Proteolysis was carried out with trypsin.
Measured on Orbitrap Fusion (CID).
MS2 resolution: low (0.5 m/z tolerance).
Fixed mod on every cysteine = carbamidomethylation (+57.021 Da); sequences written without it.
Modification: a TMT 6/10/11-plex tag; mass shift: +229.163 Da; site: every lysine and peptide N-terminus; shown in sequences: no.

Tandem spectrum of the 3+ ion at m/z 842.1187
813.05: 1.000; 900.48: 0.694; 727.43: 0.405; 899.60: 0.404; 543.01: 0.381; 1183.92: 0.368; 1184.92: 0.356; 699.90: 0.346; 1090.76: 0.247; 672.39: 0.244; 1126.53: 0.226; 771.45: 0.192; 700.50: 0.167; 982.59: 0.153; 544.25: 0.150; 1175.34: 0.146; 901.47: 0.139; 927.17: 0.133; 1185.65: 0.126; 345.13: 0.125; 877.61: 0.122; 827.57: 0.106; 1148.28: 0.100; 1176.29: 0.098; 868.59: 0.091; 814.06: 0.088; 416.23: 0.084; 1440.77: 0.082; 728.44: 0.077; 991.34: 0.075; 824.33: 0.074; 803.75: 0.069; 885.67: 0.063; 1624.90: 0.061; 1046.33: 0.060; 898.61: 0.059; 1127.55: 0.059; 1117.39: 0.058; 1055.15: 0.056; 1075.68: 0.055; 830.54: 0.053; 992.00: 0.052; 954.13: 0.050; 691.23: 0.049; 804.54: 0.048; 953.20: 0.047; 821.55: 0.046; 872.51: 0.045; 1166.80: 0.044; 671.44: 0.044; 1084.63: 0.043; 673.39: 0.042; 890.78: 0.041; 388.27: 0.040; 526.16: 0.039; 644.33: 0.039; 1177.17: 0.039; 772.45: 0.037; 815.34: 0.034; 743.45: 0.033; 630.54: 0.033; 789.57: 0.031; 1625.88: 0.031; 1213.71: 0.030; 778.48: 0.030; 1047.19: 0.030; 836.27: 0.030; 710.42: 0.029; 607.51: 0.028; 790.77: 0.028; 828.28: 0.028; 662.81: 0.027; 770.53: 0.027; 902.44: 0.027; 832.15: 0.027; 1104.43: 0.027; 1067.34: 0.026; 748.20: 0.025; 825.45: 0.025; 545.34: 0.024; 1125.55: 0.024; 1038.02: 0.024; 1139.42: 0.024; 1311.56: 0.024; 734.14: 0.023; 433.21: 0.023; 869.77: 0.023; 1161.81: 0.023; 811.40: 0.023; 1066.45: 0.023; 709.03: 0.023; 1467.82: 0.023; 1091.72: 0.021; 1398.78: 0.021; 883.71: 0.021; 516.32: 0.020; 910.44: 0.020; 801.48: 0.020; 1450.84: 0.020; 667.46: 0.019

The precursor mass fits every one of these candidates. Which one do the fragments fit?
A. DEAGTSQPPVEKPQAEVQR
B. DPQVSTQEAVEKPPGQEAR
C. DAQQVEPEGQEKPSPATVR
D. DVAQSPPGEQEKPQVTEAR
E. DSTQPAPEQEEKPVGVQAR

C fits best. Ion types: b and y; matched: 8 for A, 8 for B, 28 for C, 7 for D and 10 for E.

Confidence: 99%
Matched peaks: b1 = 345.13; a2 = 388.27; b2 = 416.23; a3 = 516.32; y9++ = 607.51; y10++ = 671.44; b4 = 672.39; b4 iso1 = 673.39; y11++ = 699.90; y7-NH3 = 710.42; y7 = 727.43; y7 iso1 = 728.44; b5 = 771.45; b5 iso1 = 772.45; y13++ = 813.05; y14-H2O++ = 868.59; y14++ = 877.61; b12++ = 899.60; b6 = 900.48; b6 iso1 = 901.47; y15++ = 927.17; y17++ = 1055.15; b16++ = 1075.68; y8 = 1084.63; y18++ = 1090.76; b8 = 1126.53; b8 iso1 = 1127.55; y9 = 1213.71; b10 = 1311.56; y11 = 1398.78; b11 = 1440.77; y13 = 1624.90; y13 iso1 = 1625.88